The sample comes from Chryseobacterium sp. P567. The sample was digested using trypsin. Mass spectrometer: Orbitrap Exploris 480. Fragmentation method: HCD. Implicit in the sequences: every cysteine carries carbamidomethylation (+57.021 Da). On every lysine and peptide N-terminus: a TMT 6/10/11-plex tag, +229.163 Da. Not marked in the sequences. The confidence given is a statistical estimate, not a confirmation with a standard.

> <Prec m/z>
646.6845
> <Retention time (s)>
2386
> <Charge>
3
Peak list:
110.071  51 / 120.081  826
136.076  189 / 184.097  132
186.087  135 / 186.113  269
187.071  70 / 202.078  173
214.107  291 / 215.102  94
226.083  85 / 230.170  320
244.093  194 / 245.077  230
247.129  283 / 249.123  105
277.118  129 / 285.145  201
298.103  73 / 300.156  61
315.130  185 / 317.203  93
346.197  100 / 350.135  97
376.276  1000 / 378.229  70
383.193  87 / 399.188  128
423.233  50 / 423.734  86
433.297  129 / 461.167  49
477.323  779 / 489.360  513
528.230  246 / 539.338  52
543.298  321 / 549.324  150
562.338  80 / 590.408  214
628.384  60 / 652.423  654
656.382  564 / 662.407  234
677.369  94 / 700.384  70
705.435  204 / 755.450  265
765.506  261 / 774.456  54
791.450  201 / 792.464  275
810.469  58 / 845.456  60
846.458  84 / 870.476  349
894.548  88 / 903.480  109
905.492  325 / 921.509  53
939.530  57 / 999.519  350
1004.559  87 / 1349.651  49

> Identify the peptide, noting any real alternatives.
SPELVDEFSDITK
Reliability: 99%
Close rivals: none close

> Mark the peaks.
* 376.28 = y1
* 477.32 = y2
* 590.41 = y3
* 705.44 = y4
* 792.46 = y5
* 939.53 = y6
* 317.20 = b1
* 543.30 = b3
* 656.38 = b4
* 755.45 = b5
* 870.48 = b6
* 999.52 = b7
* 774.46 = y5-H2O
* 628.38 = a4
* 215.10 = internal VD
* 245.08 = internal DE
* 249.12 = internal EF-CO
* 277.12 = internal EF
* 350.14 = internal FSD
* 120.08 = F immonium
* 230.17 = tag ion

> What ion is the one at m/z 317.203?
It is b1 at m/z 317.203: the first residue (S), charge 1+.

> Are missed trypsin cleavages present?
No missed cleavages.